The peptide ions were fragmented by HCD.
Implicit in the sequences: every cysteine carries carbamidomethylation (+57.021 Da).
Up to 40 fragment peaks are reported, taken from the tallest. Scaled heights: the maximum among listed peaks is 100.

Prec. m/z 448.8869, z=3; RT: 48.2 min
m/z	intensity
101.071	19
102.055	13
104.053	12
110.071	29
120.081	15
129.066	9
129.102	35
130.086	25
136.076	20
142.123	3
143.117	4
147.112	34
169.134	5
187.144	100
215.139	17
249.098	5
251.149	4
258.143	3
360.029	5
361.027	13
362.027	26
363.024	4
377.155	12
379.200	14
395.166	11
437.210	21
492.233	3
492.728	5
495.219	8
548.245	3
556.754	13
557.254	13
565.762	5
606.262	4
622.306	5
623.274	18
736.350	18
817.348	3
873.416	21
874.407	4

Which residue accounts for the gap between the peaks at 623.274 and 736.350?
A residue mass of 113.084, that of leucine or isoleucine (L/I), matches the observed gap of 113.076.

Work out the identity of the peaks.
147.112 = y1 +K, 379.200 = y3 +TM, 623.274 = y5 +ED, 736.350 = y6 +L, 873.416 = y7 +H, 437.210 = y7 2+, 565.762 = y9 2+ +EQ, 622.306 = y10 2+ +L, 215.139 = b2 +TL, 129.102 = y1-H2O, 130.086 = y1-NH3, 492.233 = y8-H2O 2+, 492.728 = y8-NH3 2+, 556.754 = y9-H2O 2+, 557.254 = y9-NH3 2+, 187.144 = a2, 251.149 = int. HL, 377.155 = int. EQH-H2O, 395.166 = int. EQH, 495.219 = int. HLED, 101.071 = Imm-Q, 102.055 = Imm-E, 104.053 = Imm-M, 110.071 = Imm-H

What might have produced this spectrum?
TLEQHLEDTMK (confident)

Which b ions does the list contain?
b2.

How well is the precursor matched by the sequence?
Compared with the calculated m/z (448.8870), the error amounts to -0.2 ppm.